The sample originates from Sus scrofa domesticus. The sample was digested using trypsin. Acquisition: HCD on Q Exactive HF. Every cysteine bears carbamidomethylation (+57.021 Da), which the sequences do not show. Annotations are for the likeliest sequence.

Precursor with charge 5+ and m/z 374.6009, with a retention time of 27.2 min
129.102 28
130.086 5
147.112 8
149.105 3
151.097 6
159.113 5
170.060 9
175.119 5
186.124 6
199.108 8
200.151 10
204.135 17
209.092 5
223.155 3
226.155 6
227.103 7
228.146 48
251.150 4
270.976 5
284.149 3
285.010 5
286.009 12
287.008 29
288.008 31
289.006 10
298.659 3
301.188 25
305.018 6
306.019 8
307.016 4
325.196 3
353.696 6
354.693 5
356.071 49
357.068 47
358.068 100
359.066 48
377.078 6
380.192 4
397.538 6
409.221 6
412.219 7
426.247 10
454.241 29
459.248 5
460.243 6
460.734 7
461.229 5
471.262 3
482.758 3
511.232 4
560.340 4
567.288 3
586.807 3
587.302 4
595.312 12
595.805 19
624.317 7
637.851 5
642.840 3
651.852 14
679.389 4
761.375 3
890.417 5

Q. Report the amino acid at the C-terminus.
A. K (lysine).

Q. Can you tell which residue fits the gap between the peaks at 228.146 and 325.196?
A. It works out to 97.050, which fits proline (P) (residue mass 97.053).

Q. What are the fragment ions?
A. 129.10 y1-H2O; 130.09 y1-NH3; 147.11 y1; 151.10 y3++; 186.12 y2-H2O; 200.15 a2; 204.14 y2; 228.15 b2; 284.15 y5++; 301.19 y3; 325.20 b3; 380.19 internal-IHE; 397.54 y10+++; 409.22 y7++; 412.22 y4-H2O; 426.25 a4; 454.24 b4; 482.76 y8++; 511.23 internal-PEFH; 567.29 y5; 595.31 b10++; 595.81 y10++; 624.32 internal-PEFHI; 642.84 b11-H2O++; 651.85 b11++; 679.39 b6; 761.38 internal-PEFHIH

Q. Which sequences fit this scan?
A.
#1 RAPEPKPEFHIHEPGK (high)